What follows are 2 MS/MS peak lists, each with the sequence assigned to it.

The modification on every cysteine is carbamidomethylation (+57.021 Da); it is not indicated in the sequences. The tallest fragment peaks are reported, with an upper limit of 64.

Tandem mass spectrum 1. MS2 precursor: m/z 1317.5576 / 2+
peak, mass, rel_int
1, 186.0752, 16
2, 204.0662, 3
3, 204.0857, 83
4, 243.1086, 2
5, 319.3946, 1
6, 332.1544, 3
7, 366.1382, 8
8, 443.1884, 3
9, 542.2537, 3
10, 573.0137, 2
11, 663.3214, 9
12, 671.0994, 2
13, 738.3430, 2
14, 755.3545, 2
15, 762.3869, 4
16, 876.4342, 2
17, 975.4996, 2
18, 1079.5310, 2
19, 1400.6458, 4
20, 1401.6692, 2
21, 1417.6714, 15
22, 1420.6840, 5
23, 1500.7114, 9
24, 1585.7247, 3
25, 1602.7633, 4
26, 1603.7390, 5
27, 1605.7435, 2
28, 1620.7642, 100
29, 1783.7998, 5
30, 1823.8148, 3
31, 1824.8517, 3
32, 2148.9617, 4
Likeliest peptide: AENQVN[Glycan:HexNAc2Hex5]VTCQVR
P(correct): 90%
Next best: -
Formula: C102H172N22O56S | Calculated monoisotopic mass: 2633.1008 Da | Explained intensity: 81%
Peak labels: 663.3214 y5+, 762.3869 y6+, 876.4342 y7+, 975.4996 y8+, 443.1884 b4+, 542.2537 b5+, 755.3545 b7+, 738.3430 b7-NH3+, 186.0752 HexNAc-H2O, 204.0857 HexNAc, 366.1382 HexHexNAc, 1417.6714 Y0+, 1620.7642 Y1+, 1823.8148 Y2+, 243.1086 int. NQ

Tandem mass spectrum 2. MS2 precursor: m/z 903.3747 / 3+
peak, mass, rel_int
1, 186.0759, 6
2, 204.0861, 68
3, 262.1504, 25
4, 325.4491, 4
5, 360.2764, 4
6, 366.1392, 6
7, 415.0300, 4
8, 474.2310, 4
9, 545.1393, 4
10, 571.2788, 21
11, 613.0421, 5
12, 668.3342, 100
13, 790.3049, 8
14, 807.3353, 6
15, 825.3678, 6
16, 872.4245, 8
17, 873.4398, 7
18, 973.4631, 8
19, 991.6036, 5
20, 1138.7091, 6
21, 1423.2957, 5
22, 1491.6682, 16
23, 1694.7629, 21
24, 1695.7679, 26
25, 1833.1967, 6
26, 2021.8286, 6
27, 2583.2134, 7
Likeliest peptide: FEN[Glycan:HexNAc2Hex5]QTGFPPPDSR
P(correct): 90%
Next best: -
Formula: C112H170N20O57 | Calculated monoisotopic mass: 2707.1019 Da | Explained intensity: 80% | From protein: Versican core protein (VCAN, P13611) | Location: 328-340
Peak labels: 262.1504 y2+, 474.2310 y4+, 571.2788 y5+, 668.3342 y6+, 872.4245 y8+, 973.4631 y9+, 807.3353 b7-NH3+, 186.0759 HexNAc-H2O, 204.0861 HexNAc, 366.1392 HexHexNAc, 1491.6682 Y0+, 1694.7629 Y1+, 1695.7679 Y1+ isotope

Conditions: organism=Homo sapiens. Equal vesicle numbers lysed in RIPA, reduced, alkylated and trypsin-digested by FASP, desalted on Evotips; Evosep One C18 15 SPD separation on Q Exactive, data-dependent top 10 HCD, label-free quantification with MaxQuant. Enzyme used for proteolysis: trypsin. The mass spectrometer used was Q Exactive, with HCD as the fragmentation method.